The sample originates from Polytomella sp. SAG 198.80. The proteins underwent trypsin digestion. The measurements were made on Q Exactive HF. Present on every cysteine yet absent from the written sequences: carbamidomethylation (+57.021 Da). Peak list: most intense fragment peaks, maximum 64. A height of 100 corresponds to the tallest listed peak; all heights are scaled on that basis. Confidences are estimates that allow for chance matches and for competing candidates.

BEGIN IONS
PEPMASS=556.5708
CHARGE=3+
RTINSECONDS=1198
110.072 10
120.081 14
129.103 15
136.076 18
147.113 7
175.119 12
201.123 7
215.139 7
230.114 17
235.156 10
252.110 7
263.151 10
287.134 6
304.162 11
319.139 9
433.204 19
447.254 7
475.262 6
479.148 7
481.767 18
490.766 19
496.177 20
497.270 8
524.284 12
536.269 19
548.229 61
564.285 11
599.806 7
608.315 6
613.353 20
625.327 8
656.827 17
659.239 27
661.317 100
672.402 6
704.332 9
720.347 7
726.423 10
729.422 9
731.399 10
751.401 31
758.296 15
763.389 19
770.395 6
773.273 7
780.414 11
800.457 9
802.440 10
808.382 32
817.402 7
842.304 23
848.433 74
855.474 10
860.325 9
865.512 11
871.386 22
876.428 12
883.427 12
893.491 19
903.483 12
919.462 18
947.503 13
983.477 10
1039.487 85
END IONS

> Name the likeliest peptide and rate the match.
NHEDYNSFLDEER (99%)

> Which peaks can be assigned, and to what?
175.119 [y1+]; 304.162 [y2+]; 433.204 [y3+]; 548.229 [y4+]; 661.317 [y5+]; 808.382 [y6+]; 252.110 [b2+]; 496.177 [b4+]; 659.239 [b5+]; 773.273 [b6+]; 860.325 [b7+]; 287.134 [y2-NH3+]; 479.148 [b4-NH3+]; 842.304 [b7-H2O+]; 110.072 [immonium H]; 120.081 [immonium F]; 136.076 [immonium Y]

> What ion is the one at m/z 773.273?
The signal at m/z 773.273 corresponds to b6+, namely the first 6 residues (NHEDYN), charge 1+.